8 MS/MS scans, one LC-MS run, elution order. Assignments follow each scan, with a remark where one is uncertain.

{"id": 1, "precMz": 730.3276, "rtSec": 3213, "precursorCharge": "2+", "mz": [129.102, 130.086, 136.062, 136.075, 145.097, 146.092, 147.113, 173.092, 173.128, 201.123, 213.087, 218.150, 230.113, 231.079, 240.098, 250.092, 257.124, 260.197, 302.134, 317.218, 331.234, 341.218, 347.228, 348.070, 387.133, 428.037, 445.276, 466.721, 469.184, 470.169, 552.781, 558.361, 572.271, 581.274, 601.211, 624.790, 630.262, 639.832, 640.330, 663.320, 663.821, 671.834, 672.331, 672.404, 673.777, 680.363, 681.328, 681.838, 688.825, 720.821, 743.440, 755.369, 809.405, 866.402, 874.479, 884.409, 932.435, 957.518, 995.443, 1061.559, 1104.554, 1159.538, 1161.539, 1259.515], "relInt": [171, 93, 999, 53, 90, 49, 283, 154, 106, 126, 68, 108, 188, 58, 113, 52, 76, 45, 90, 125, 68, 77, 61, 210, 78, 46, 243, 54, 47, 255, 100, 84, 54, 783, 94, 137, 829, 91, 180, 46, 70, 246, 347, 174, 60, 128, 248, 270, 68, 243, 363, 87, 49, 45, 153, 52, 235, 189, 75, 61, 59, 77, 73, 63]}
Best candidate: QQM(+15.99)T(+79.97)MANIGAGLK as its M+1 isotope
Conf.: 0.99
Lower-ranked matches: none in contention
Matched intensity: 26%
Protein match: Outer membrane porin F (oprF, P13794)
Position in protein: 132-144
Taxon: Pseudomonas aeruginosa
Observed mass: 1458.641 Da (M+1 peak)
Fragment ions:
y1: 147.113
y2: 260.197
y3: 317.218
y5: 445.276
y6: 558.361
y7: 672.404
y8: 743.440
y9: 874.479
b2: 257.124
y1-18: 129.102
y1-17: 130.086
y10-98: 957.518
y11-98: 1104.554
y11-98^2: 552.781
b2-17: 240.098
b3-17: 387.133
precursor-18^2: 720.821

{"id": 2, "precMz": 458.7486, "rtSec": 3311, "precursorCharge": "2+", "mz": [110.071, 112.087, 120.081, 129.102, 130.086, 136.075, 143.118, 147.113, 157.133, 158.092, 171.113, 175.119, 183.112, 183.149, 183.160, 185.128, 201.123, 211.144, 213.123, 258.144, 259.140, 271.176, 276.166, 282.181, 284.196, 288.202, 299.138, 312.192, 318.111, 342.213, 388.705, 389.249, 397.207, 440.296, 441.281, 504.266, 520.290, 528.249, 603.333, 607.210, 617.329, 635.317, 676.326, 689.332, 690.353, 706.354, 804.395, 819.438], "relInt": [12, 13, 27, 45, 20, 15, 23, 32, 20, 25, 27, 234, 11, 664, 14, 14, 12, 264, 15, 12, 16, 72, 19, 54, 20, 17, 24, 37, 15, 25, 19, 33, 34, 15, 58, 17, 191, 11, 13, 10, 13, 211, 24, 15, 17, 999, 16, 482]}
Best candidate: PLADMLTR
Conf.: 0.99
Lower-ranked matches: none in contention
Matched intensity: 83%
Protein match: Small ribosomal subunit protein uS8 (rpsH, Q9HWE9)
Position in protein: 6-13
Taxon: Pseudomonas aeruginosa
Observed mass: 915.483 Da
Peptide ends: one end was not made by the enzyme
Fragment ions:
y1: 175.119
y2: 276.166
y3: 389.249
y4: 520.290
y5: 635.317
y6: 706.354
y7: 819.438
b2: 211.144
b3: 282.181
b4: 397.207
b5: 528.249
y1-17: 158.092
y2-17: 259.140
y6-17: 689.332
a2: 183.149
internal LA-28: 157.133
internal LA: 185.128
internal ADM: 318.111
immonium R-17: 112.087

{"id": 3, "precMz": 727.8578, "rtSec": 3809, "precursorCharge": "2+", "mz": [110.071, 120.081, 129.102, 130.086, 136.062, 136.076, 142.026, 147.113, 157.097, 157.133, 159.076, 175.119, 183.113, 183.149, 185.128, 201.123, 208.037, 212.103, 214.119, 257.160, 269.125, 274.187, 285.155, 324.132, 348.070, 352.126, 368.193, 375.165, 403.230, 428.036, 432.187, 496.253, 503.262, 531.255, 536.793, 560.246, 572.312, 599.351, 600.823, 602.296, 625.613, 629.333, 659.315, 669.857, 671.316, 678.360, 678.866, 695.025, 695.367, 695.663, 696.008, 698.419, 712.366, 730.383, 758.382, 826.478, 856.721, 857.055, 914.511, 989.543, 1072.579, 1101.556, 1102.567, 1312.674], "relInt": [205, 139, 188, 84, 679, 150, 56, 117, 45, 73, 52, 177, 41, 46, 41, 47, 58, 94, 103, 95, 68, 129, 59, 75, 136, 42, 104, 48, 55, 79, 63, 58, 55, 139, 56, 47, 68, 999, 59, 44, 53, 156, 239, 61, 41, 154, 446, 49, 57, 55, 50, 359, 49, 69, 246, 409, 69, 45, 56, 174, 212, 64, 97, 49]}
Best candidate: VGGAT(+79.97)YQVPVEVR
Conf.: 0.99
Lower-ranked matches: none in contention
Matched intensity: 57%
Protein match: Small ribosomal subunit protein uS7 (rpsG, Q9HWD1)
Position in protein: 80-92
Taxon: Pseudomonas aeruginosa
Observed mass: 1453.701 Da
Fragment ions:
y1: 175.119
y2: 274.187
y3: 403.230
y5: 599.351
y6: 698.419
y7: 826.478
y8: 989.543
b2: 157.097
b3: 214.119
b4: 285.155
y2-17: 257.160
y9-98: 1072.579
y9-98^2: 536.793
y10-98^2: 572.312
y11-98^2: 600.823
y12-98^2: 629.333
b5-98: 368.193
b6-98: 531.255
b7-98: 659.315
b8-98: 758.382
a2: 129.102
precursor-98^2: 678.866
immonium Y: 136.076

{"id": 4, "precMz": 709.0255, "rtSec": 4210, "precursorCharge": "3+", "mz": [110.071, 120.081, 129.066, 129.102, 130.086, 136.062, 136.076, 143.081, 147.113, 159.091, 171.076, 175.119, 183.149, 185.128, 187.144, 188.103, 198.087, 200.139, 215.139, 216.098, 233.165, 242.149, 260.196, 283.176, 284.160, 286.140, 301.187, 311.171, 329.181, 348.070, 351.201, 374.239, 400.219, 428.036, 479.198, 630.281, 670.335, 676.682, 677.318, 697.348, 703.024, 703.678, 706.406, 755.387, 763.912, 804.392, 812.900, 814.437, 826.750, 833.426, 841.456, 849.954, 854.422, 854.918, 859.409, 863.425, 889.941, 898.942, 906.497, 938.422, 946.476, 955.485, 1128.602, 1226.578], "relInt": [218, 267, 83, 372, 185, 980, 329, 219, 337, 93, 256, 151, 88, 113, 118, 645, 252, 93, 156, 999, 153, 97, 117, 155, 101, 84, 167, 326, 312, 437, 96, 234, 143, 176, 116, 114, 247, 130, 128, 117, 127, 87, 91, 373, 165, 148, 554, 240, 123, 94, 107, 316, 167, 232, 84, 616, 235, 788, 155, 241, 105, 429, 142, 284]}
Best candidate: NTLATN(+0.98)GLLGSNGDT(+79.97)KINIK
Conf.: 0.90
Lower-ranked matches: none in contention
Matched intensity: 65%
Protein match: Probable outer membrane protein (PA1288, Q9I456)
Position in protein: 180-199
Taxon: Pseudomonas aeruginosa
Observed mass: 2124.055 Da
Fragment ions:
y1: 147.113
y2: 260.196
y3: 374.239
y11: 1226.578
y12^2: 670.335
y14^2: 755.387
y15^2: 812.900
y16^2: 863.425
y17^2: 898.942
y18^2: 955.485
b2: 216.098
b3: 329.181
b4: 400.219
y1-18: 129.102
y1-17: 130.086
y11-98: 1128.602
y15-98^2: 763.912
y15-17^2: 804.392
y16-98^2: 814.437
y16-18^2: 854.422
y16-17^2: 854.918
y17-98^2: 849.954
y17-18^2: 889.941
y18-98^2: 906.497
y18-18^2: 946.476
b2-18: 198.087
b3-18: 311.171
a2: 188.103
a3: 301.187
precursor-18^3: 703.024
internal LA: 185.128
internal TL-28: 187.144
internal TL: 215.139
internal N(+0.98)GL: 286.140

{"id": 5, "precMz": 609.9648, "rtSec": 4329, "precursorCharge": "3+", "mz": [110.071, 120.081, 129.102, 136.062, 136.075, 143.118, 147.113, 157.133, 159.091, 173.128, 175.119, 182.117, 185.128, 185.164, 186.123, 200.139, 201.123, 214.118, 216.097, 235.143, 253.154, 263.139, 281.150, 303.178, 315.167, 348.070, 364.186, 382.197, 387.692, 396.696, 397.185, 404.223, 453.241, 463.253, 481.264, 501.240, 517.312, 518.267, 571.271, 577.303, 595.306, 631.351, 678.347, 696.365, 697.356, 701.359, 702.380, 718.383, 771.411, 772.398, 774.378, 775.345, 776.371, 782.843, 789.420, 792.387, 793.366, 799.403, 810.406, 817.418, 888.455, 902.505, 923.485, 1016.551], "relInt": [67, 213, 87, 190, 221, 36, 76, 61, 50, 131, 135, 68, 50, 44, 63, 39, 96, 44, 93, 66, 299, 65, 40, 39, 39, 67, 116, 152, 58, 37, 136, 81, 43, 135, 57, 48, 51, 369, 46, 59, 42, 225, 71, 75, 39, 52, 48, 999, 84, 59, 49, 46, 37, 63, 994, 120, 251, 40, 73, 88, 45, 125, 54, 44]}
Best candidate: MALT(+79.97)VNTNIASLNTQR as its M+1 isotope
Conf.: 0.70
Lower-ranked matches: MALT(+79.97)VN(+0.98)TNIASLNTQR (0.15); MALTVNT(+79.97)NIASLNTQR as its M+1 isotope (0.10)
Protein match: B-type flagellin (fliC, P72151)
Position in protein: 1-16
Taxon: Pseudomonas aeruginosa
Observed mass: 1826.873 Da (M+1 peak)
Fragment ions, assuming the first:
y1: 175.119
y2: 303.178
y3: 404.223
y4: 518.267
y5: 631.351
y6: 718.383
y7: 789.420
y8: 902.505
y9: 1016.551
y4-17: 501.240
y6-17: 701.359
y7-18: 771.411
y7-17: 772.398
internal AL-28: 157.133
internal SL-28: 173.128
internal AL: 185.128
internal VN-28: 186.123
internal SL: 201.123
internal VN: 214.118
internal NT: 216.097
internal VNT: 315.167

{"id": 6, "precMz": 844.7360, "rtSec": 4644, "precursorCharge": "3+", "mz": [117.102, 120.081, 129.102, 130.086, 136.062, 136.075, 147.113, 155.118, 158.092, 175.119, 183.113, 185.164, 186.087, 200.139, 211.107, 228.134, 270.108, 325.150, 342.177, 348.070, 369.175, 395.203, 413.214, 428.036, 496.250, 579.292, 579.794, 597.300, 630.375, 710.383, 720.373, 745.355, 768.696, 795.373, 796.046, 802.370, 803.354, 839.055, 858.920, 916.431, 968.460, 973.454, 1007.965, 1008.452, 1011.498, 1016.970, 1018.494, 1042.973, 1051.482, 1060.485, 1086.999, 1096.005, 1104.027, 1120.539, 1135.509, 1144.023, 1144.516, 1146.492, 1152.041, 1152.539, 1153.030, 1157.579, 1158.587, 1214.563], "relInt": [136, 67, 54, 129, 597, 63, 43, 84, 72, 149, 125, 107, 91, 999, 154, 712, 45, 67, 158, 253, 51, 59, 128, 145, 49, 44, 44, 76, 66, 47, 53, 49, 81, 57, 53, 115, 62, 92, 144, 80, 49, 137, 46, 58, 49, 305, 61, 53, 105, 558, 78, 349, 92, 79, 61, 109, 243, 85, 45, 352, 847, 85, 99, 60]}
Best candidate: VQPGDVLVSDM(+15.99)TDPDWEPVMKR as its M+2 isotope
Conf.: 0.55
Lower-ranked matches: VQP(+15.99)GDVLVSDMTDPDWEPVMKR as its M+2 isotope (0.05)
Localization is not certain.
Observed mass: 2531.186 Da (M+2 peak)
Fragment ions, assuming the first:
y1: 175.119
y5: 630.375
y9: 1157.579
y9^2: 579.292
y20^2: 1152.041
b2: 228.134
y1-17: 158.092
b2-17: 211.107
a2: 200.139
internal PGD: 270.108
internal PGDV: 369.175
y9^2 isotope: 579.794
y20^2 isotope: 1152.539
y20^2 2nd isotope: 1153.030
y9 isotope: 1158.587

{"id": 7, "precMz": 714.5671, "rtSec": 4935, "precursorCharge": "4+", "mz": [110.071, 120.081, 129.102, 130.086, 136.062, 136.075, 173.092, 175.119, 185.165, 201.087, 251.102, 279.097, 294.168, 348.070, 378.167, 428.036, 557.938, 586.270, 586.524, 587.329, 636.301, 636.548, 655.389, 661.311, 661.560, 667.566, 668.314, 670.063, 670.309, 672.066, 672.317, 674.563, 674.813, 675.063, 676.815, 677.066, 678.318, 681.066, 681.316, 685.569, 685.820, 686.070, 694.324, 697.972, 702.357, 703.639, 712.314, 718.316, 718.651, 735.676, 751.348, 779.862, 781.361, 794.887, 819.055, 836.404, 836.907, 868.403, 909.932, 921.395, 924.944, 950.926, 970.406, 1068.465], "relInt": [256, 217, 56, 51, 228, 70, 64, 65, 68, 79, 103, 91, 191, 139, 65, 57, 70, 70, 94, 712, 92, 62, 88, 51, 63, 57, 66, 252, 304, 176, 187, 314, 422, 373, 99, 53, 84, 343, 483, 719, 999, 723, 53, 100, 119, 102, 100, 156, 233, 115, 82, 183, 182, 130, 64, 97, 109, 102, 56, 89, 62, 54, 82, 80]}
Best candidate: MT(+79.97)SLHADEAFLGHYQFSHDPFAPR as its M+1 isotope
Conf.: 0.60
Lower-ranked matches: MTS(+79.97)LHADEAFLGHYQFSHDPFAPR as its M+1 isotope (0.30)
Localization is not certain.
Protein match: SPOR domain-containing protein (PA5037, Q9HUD4)
Position in protein: 1-24
Taxon: Pseudomonas aeruginosa
Observed mass: 2854.239 Da (M+1 peak)
Fragment ions, assuming the first:
y1: 175.119
y5: 587.329
y5^2: 294.168
y6: 702.357
y12^2: 751.348
y13^2: 779.862
y14^2: 836.404
y14^3: 557.938
y15^2: 909.932
y19^3: 735.676
y20^3: 781.361
y21^3: 819.055
y22^4: 636.301
immonium H: 110.071
immonium F: 120.081
immonium Y: 136.075
y22^4 isotope: 636.548
y14^2 isotope: 836.907

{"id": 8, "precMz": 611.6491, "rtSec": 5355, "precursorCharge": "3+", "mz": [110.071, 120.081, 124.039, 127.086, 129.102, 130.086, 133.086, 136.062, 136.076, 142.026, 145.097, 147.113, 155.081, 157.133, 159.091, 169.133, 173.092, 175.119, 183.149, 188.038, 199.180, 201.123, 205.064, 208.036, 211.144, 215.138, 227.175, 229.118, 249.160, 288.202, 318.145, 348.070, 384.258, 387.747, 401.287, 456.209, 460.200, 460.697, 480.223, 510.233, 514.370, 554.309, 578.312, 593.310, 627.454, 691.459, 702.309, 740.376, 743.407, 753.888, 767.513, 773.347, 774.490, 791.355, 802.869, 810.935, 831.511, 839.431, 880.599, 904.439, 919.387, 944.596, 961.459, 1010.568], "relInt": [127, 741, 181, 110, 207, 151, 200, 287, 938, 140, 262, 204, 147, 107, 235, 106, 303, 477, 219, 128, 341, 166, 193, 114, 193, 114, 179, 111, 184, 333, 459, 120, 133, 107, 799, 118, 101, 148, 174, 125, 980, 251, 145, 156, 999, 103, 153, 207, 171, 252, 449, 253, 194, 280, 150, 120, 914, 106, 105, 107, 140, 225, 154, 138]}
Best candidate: ATYLDS(+79.97)SALGM(+15.99)LLLLR
Conf.: 0.50
Lower-ranked matches: ATYLDSS(+79.97)ALGM(+15.99)LLLLR (0.40); AT(+79.97)YLDSSALGM(+15.99)LLLLR (0.05)
Localization is not certain.
Protein match: STAS-domain containing protein PA14_20770 (PA14_20770, Q02QI1)
Position in protein: 51-66
Taxon: Pseudomonas aeruginosa
Observed mass: 1831.925 Da
Fragment ions, assuming the first:
y1: 175.119
y2: 288.202
y3: 401.287
y4: 514.370
y5: 627.454
y6: 774.490
y6^2: 387.747
y7: 831.511
y8: 944.596
b2: 173.092
y3-17: 384.258
y7-64: 767.513
y8-64: 880.599
b2-18: 155.081
b3-18: 318.145
b8-98: 791.355
b9-98: 904.439
b10-98: 961.459
a2: 145.097
internal LL-28: 199.180
internal LD-28: 201.123
internal GM(+15.99): 205.064
internal LL: 227.175
internal LD: 229.118
immonium Y: 136.076

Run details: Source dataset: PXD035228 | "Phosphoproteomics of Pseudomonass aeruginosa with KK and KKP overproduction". Source organism: Pseudomonas aeruginosa PAO1. Experimental condition: strain: PAO1; genotype: overexpression of pfkA-pfkB-pfpC (KKP) from pHERD20T; treatment: L-arabinose induction; medium: LB with ampicillin. Proteolysis was carried out with trypsin. Mass spectrometer Q Exactive HF, fragmentation HCD.